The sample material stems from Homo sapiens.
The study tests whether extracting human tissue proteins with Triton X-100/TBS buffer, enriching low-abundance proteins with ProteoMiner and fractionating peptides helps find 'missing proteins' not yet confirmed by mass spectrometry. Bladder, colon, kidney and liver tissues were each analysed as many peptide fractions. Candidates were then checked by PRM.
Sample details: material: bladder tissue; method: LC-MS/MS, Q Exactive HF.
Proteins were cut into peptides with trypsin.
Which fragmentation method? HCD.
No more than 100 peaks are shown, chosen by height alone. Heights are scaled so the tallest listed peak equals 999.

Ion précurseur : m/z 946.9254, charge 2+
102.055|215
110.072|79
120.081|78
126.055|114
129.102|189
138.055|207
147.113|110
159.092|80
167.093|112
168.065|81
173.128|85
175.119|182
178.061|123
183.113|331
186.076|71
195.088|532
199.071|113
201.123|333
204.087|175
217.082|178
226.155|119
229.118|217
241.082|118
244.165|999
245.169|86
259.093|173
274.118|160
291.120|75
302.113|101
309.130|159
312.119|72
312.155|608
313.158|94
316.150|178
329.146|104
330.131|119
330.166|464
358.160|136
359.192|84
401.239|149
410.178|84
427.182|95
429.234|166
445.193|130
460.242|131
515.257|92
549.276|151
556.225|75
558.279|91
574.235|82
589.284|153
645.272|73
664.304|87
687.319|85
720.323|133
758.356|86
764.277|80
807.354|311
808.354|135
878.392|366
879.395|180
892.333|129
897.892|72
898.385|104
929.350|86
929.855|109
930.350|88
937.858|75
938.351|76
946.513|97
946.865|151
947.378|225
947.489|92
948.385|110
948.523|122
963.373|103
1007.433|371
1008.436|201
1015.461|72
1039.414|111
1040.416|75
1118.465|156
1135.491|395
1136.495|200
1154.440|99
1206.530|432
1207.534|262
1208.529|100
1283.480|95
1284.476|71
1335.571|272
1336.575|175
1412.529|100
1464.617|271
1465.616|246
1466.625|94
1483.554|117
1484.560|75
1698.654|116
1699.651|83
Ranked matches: {"LSEVEEAQEASMETDPK": "very strong"}
Modifications: none
Molecular formula: C77H125N19O34S
Theoretical neutral mass: 1891.8357 Da
Error: +0.3 ppm
Cleavages seen: 15 of 16
Protein match: THO complex subunit 7 (THOC7, Q6I9Y2)
Residues: 187-203
Organism: Homo sapiens
Precursor neutral mass: 1891.836 Da
Order not fixed by the main ion series: L1-S2
Ion assignments:
102.055  immonium E
129.102  y1-H2O
147.113  y1
173.128  a2
183.113  b2-H2O
199.071  internal SE-H2O
201.123  b2
217.082  internal SE
226.155  y2-H2O
229.118  internal EV
241.082  internal EE-H2O
244.165  y2
245.169  y2 13C
259.093  internal EE
312.119  internal EEA-H2O
312.155  b3-H2O
313.158  b3-H2O 13C
316.150  internal SEV
329.146  internal EAQ
330.131  internal EEA
330.166  b3
358.160  internal EVE
359.192  y3
401.239  a4
429.234  b4
445.193  internal SEVE
460.242  y4
558.279  b5
589.284  y5
687.319  b6
720.323  y6
758.356  b7
807.354  y7
808.354  y7 13C
878.392  y8
879.395  y8 13C
1007.433  y9
1008.436  y9 13C
1015.461  b9
1118.465  y10-NH3
1135.491  y10
1136.495  y10 13C
1206.530  y11
1207.534  y11 13C
1208.529  y11 13C2
1335.571  y12
1336.575  y12 13C
1464.617  y13
1465.616  y13 13C
1466.625  y13 13C2